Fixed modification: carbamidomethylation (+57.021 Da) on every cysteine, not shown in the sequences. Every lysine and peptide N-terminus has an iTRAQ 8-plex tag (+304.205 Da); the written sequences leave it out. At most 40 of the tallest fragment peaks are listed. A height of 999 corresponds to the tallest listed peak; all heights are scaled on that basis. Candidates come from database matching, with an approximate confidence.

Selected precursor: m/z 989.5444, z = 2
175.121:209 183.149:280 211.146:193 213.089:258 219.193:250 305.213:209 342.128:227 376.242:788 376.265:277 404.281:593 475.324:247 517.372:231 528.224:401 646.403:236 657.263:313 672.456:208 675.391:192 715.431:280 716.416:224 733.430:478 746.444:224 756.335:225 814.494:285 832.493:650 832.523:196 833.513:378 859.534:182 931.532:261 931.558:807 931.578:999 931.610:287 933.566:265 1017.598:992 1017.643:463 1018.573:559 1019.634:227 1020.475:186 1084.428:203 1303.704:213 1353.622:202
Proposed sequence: AVAEALVFYYPFAGR (secure)
Modified residues: only the fixed ones; Chemical formula: C89[13C]7H140N21[15N]O23; Explained intensity: 16%; Cleavages seen: 7 of 14; Observed mass: 1977.074 Da
Ion assignments:
175.121 → y1
376.242 → b1
475.324 → b2
675.391 → b4
746.444 → b5
859.534 → b6
1020.475 → y8
1303.704 → y11

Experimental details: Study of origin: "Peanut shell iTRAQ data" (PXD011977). Sample origin: Arachis hypogaea. Digestion protease: trypsin. Instrument | TripleTOF 5600.